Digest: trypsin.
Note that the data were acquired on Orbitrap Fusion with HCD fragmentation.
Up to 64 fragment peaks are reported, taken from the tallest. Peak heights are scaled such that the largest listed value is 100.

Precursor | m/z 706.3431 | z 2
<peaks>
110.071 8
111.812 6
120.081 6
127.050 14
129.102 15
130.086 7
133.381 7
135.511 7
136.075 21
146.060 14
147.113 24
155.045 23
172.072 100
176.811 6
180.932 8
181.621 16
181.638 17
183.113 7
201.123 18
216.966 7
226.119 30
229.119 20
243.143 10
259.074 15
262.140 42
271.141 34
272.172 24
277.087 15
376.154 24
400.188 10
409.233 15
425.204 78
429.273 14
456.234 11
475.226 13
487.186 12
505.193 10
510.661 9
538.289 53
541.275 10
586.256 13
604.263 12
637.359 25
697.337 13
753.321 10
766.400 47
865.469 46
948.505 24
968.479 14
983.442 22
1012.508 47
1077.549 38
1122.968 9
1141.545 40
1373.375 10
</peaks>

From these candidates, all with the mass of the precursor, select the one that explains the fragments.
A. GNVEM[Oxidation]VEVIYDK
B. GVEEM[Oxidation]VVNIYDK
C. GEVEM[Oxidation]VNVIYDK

Candidate A.

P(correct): 99%
Annotation:
y1: 147.113
y2: 262.140
y3: 425.204
y4: 538.289
y5: 637.359
y6: 766.400
y7: 865.469
y8: 1012.508
y9: 1141.545
b2: 172.072
b3: 271.141
b4: 400.188
y1-H2O: 129.102
y1-NH3: 130.086
y8-CH4SO: 948.505
y9-CH4SO: 1077.549
b2-NH3: 155.045
a3: 243.143
prec-H2O++: 697.337
VE-CO internal: 201.123
VE internal: 229.119
EM[Oxidation]-H2O internal: 259.074
EM[Oxidation] internal: 277.087
VEM[Oxidation] internal: 376.154
VEM[Oxidation]V internal: 475.226
imm(Y): 136.075